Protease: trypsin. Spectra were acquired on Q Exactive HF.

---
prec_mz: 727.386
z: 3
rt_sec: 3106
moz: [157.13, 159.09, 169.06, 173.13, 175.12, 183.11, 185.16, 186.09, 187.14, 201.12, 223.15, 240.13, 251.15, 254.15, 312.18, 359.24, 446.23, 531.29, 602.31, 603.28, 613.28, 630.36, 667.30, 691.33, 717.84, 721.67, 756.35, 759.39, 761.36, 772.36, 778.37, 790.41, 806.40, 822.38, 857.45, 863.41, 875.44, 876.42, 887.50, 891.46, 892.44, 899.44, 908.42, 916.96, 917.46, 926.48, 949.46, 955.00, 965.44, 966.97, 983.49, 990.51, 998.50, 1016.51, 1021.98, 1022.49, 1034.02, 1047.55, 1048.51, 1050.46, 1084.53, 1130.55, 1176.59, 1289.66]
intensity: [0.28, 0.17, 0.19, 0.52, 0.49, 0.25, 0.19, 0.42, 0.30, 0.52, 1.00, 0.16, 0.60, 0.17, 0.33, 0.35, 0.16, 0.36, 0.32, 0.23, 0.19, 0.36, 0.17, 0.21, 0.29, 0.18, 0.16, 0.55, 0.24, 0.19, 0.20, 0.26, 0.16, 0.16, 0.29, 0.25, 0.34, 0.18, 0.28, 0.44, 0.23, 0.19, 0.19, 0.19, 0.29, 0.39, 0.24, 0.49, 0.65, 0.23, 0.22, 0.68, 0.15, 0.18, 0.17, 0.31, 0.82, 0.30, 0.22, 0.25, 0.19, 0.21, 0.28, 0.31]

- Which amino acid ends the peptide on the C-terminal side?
  Lysine, i.e. K.

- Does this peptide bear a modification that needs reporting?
  No reportable modification.

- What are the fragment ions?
  imm W	159.09
a2	173.13
b2-H2O	183.11
b2	201.12
b3-H2O	254.15
y7(2+)	446.23
b8-NH3	761.36
b8	778.37
y6	790.41
b9	891.46
y16-H2O(2+)	917.46
y16(2+)	926.48
y17(2+)	955.00
y8	990.51
y19(2+)	1034.02
y9	1047.55
y10	1176.59
b13	1289.66

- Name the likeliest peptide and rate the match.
  ISAGPQSHILEGVTWEEAKK (0.99)
Looks chimeric with: HIDTASFYDNEKEVGDAIR [z=3] - y1 175.12, b2 251.15, y3 359.24, y5 531.29, y6 630.36, y7 759.39, b7 772.36